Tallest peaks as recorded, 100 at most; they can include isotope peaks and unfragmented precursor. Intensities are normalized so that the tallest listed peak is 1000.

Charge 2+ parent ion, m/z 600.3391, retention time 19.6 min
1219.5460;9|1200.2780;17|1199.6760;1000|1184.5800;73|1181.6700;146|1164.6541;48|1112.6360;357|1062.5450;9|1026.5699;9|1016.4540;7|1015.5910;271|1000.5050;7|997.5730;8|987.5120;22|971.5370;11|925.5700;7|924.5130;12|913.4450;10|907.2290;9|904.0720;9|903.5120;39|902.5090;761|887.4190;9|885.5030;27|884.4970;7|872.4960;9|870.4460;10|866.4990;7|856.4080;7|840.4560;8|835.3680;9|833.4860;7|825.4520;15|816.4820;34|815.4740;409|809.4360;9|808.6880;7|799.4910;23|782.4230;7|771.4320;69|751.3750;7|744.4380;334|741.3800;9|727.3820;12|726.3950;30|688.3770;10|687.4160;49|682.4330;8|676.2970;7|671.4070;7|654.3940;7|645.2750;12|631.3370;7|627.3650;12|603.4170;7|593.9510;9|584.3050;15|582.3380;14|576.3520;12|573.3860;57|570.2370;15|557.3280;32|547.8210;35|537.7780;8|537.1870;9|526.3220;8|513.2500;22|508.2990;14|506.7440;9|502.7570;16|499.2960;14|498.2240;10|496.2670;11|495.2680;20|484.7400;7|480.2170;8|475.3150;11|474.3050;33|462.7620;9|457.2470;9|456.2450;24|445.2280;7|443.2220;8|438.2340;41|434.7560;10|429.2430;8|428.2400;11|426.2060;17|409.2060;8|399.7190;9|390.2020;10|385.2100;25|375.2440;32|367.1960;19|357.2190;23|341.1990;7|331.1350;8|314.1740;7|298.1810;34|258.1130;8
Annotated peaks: 474.31 [y4] | 687.42 [y6 +NV] | 744.44 [y7 +G] | 815.47 [y8 +A] | 902.51 [y9 +S] | 1015.59 [y10 +L] | 508.30 [y10++] | 1112.64 [y11 +P] | 298.18 [b3 +SPL] | 385.21 [b4 +S] | 456.25 [b5 +A] | 825.45 [b9] | 924.51 [b10 +V] | 357.22 [y3-H2O] | 884.50 [y9-H2O] | 997.57 [y10-H2O] | 499.30 [y10-H2O++] | 547.82 [y11-H2O++] | 367.20 [b4-H2O] | 438.23 [b5-H2O] | 1199.68 [parent] | 457.25 [b5 iso1] | 816.48 [y8 iso1] | 903.51 [y9 iso1]
Best candidate: SPLSAGNVVVTR (almost certain)
Modifications: none | Theoretical neutral mass: 1198.6670 Da | Matched intensity: 75% | Bond coverage: 9 of 11 | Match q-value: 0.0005

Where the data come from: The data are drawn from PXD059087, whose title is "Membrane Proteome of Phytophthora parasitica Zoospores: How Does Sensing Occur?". Sample from Phytophthora nicotianae. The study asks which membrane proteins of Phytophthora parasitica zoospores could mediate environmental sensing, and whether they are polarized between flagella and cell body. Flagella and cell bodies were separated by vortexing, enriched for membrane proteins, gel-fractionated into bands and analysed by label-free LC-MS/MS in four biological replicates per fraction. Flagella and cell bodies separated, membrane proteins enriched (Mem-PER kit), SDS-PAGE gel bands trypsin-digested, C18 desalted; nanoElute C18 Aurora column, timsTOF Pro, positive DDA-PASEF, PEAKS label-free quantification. Conditions of this sample: material: zoospore cell body membrane fraction; time: zoospore stage; medium: V8 liquid medium, then 2% water agar for 7 days, zoospores released in water; extract: membrane-enriched (Mem-PER), SDS-PAGE gel band in-gel tryptic digest. The proteins were cleaved with trypsin. The instrument in this experiment was timsTOF Pro.